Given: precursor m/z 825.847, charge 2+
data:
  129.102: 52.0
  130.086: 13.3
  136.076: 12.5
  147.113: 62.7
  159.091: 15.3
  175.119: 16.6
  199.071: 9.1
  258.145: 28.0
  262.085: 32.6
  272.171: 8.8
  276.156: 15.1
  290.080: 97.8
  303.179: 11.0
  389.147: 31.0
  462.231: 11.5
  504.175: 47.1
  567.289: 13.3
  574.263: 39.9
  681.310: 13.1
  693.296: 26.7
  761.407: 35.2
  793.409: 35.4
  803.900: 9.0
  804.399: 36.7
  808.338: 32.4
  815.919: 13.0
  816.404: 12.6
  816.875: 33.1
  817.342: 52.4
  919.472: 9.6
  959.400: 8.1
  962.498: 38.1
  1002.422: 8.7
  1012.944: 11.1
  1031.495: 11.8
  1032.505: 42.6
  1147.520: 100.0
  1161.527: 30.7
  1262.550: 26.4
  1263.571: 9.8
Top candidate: C[+57.0215]EVDPNKDC[+57.0215]AWEK
ID confidence: 0.99
Monoisotopic mass: 1649.6814 Da
Intensity explained: 55%
Precursor neutral mass: 1649.679 Da
Labelled peaks: y1-H2O (129.102); y1-NH3 (130.086); y1 (147.113); imm(W) (159.091); y2-H2O (258.145); a2 (262.085); y2 (276.156); b2 (290.080); b3 (389.147); y3 (462.231); b4 (504.175); y9(2+) (574.263); y11(2+) (681.310); y5 (693.296); y9 (1147.520); y10 (1262.550)

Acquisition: Digest: trypsin.